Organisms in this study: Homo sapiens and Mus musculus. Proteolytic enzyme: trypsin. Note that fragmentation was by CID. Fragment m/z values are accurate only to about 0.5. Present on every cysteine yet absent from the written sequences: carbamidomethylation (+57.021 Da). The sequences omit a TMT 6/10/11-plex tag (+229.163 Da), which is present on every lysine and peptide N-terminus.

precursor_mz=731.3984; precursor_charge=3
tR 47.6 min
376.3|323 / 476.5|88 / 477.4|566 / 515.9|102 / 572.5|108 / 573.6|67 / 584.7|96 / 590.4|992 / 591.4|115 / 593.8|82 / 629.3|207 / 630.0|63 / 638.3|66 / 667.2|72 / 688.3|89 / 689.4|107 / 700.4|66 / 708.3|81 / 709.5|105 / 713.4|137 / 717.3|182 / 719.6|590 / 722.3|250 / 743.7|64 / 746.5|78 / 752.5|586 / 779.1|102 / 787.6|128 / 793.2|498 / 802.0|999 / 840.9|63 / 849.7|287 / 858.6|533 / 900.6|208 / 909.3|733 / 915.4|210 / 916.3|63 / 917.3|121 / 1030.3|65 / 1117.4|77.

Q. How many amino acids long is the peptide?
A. 17 residues long.

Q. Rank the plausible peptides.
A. LSEENIDSSAGNGVLTK, 99%

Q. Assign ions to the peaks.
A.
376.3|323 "y1" / 476.5|88 "unassigned" / 477.4|566 "y2" / 515.9|102 "b7²⁺" / 572.5|108 "unassigned" / 573.6|67 "unassigned" / 584.7|96 "unassigned" / 590.4|992 "y3" / 591.4|115 "y3 13C" / 593.8|82 "b9-H2O²⁺" / 629.3|207 "b10-H2O²⁺" / 630.0|63 "unassigned" / 638.3|66 "b10²⁺" / 667.2|72 "b11²⁺" / 688.3|89 "b4" / 689.4|107 "y4" / 700.4|66 "unassigned" / 708.3|81 "unassigned" / 709.5|105 "unassigned" / 713.4|137 "unassigned" / 717.3|182 "unassigned" / 719.6|590 "unassigned" / 722.3|250 "unassigned" / 743.7|64 "unassigned" / 746.5|78 "y5" / 752.5|586 "b13²⁺" / 779.1|102 "unassigned" / 787.6|128 "unassigned" / 793.2|498 "b14-H2O²⁺" / 802.0|999 "b14²⁺" / 840.9|63 "unassigned" / 849.7|287 "unassigned" / 858.6|533 "b15²⁺" / 900.6|208 "unassigned" / 909.3|733 "b16²⁺" / 915.4|210 "b6" / 916.3|63 "b6 13C" / 917.3|121 "y7" / 1030.3|65 "b7" / 1117.4|77 "b8".

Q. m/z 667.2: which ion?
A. The identity of the m/z 667.2 peak is b11²⁺: the first 11 residues (LSEENIDSSAG), charge 2+.